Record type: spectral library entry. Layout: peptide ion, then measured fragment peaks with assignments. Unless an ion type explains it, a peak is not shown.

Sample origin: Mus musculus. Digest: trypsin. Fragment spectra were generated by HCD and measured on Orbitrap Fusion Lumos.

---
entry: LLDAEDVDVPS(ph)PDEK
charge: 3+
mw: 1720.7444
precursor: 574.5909
ions:
- mz: 147.113
  ab: 1206
  ann: "y1"
- mz: 199.180
  ab: 2591
  ann: "a2"
- mz: 227.175
  ab: 1204
  ann: "b2"
- mz: 258.144
  ab: 1938
  ann: "y2-H2O"
- mz: 276.156
  ab: 2482
  ann: "y2"
- mz: 300.157
  ab: 952
  ann: "LDA internal"
- mz: 316.113
  ab: 1691
  ann: "DAE internal"
- mz: 330.129
  ab: 915
  ann: "DVD internal"
- mz: 342.128
  ab: 521
  ann: "PDE internal"
- mz: 342.203
  ab: 1479
  ann: "b3"
- mz: 376.647
  ab: 6479
  ann: "y6^2+"
- mz: 413.235
  ab: 892
  ann: "b4"
- mz: 429.197
  ab: 1008
  ann: "LDAE internal"
- mz: 431.141
  ab: 2263
  ann: "DAED internal"
- mz: 470.225
  ab: 692
  ann: "y4-H2O"
- mz: 477.139
  ab: 1941
  ann: "PS(ph)PD internal"
- mz: 488.234
  ab: 3064
  ann: "y4"
- mz: 542.282
  ab: 1084
  ann: "b5"
- mz: 654.310
  ab: 9999
  ann: "y6-H3PO4"
- mz: 657.310
  ab: 3610
  ann: "b6"
- mz: 752.286
  ab: 3562
  ann: "y6"
- mz: 756.376
  ab: 1349
  ann: "b7"
- mz: 868.406
  ab: 1163
  ann: "y8-H3PO4"
- mz: 871.406
  ab: 2474
  ann: "b8"
- mz: 966.385
  ab: 983
  ann: "y8"
Confidence: secure